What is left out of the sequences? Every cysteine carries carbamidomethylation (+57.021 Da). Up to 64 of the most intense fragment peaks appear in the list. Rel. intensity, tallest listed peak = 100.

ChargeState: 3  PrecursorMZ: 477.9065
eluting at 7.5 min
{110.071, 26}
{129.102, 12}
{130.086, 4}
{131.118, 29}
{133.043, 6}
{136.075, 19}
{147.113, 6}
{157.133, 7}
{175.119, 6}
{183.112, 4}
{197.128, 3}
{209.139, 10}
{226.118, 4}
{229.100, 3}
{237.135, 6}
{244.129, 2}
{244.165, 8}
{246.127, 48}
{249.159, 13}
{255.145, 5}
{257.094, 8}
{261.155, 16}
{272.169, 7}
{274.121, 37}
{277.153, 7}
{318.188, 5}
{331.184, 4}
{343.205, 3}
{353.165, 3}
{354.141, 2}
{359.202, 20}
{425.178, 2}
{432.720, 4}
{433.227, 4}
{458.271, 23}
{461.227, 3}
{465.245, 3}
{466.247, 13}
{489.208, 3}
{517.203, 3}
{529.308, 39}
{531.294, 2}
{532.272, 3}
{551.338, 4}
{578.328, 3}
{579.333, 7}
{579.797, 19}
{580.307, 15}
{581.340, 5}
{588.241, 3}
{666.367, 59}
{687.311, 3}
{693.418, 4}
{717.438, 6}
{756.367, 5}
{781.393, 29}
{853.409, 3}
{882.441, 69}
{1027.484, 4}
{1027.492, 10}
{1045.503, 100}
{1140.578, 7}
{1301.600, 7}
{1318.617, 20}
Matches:
1. LCIYTDHAVSPR - 0.99
Modified residues: only the fixed ones; Error: +0.0 ppm; Explained intensity: 72%; Backbone bonds with an ion: 11 of 11; Neutral mass: 1430.698 Da; Order taken from the database: none
Peaks accounted for:
  175.119 y1+
  272.169 y2+
  359.202 y3+
  458.271 y4+
  529.308 y5+
  666.367 y6+
  781.393 y7+
  882.441 y8+
  1045.503 y9+
  579.797 y10++
  1318.617 y11+
  274.121 b2+
  255.145 y2-NH3+
  432.720 y8-H2O++
  1027.492 y9-H2O+
  1140.578 y10-H2O+
  1301.600 y11-NH3+
  246.127 a2+
  249.159 internal IY-CO
  277.153 internal IY
  354.141 internal TDH
  425.178 internal TDHA
  517.203 internal YTDH
  110.071 imm(H)
  133.043 imm(C(cam))
  136.075 imm(Y)

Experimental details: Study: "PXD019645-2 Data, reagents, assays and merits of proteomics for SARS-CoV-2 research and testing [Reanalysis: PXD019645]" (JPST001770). Proteolysis was carried out with trypsin. Mass spectrometer: Orbitrap Fusion Lumos.